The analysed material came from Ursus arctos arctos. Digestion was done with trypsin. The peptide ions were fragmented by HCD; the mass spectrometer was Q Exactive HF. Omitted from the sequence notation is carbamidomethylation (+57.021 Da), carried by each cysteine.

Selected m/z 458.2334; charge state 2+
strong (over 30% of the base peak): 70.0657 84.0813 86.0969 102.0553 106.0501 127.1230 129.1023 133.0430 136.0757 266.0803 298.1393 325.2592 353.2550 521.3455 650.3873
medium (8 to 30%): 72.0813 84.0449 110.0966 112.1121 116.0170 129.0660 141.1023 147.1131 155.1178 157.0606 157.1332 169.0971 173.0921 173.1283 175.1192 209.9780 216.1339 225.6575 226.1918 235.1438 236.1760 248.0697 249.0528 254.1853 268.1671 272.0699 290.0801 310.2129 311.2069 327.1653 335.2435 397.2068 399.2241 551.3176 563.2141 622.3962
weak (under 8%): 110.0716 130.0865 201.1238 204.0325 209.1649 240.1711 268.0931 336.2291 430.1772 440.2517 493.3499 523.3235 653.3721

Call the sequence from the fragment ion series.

Charge 2+ and m/z 458.2334 put the neutral mass of the precursor at 914.452 Da.

y series from the C-terminal end, starting value H2O + H+ (19.018):
y1 106.0501: +87.0323 = S
y2 266.0803: +160.0302 = C(+57.02)
y? 563.2141: +297.1338 = an unresolved gap
From the last y ion to the intact peptide (MH+): 352.25 = an unresolved gap

b ions in order from the N-terminus, measured from a proton (1.007):
b1 155.1178: +154.1105 = K with the terminal +26.02
b2 254.1853: +99.0675 = V
b3 353.2550: +99.0697 = V
b5 521.3455: +168.0905 = tentatively A + P, order unknown
b6 650.3873: +129.0418 = E
Mass difference, last b ion to MH+ minus H2O: 247.06 = tentatively C(+57.02) + S, order unknown

What the steps support is (+26.02)-KVV[gap 168.0905]ECS; they leave the rest open.

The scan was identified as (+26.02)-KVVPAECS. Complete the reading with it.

- PA: calculated 168.090, observed 168.0905
The peptide's calculated mass is 914.453 Da.

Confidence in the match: probable
Marked peaks:
106.0501	y1
266.0803	y2
563.2141	y5
155.1178	b1
254.1853	b2
353.2550	b3
225.6575	b4++
521.3455	b5
650.3873	b6
248.0697	y2-H2O
236.1760	b2-H2O
335.2435	b3-H2O
336.2291	b3-NH3
127.1230	a1
226.1918	a2
325.2592	a3
493.3499	a5
622.3962	a6
141.1023	int(PA-CO)
169.0971	int(PA)
268.1671	int(VPA)
272.0699	int(EC-H2O)
290.0801	int(EC)
298.1393	int(PAE)
397.2068	int(VPAE)
70.0657	imm. P
72.0813	imm. V
84.0449	imm. E-H2O
84.0813	imm. K-NH3
102.0553	imm. E
133.0430	imm. C(cam)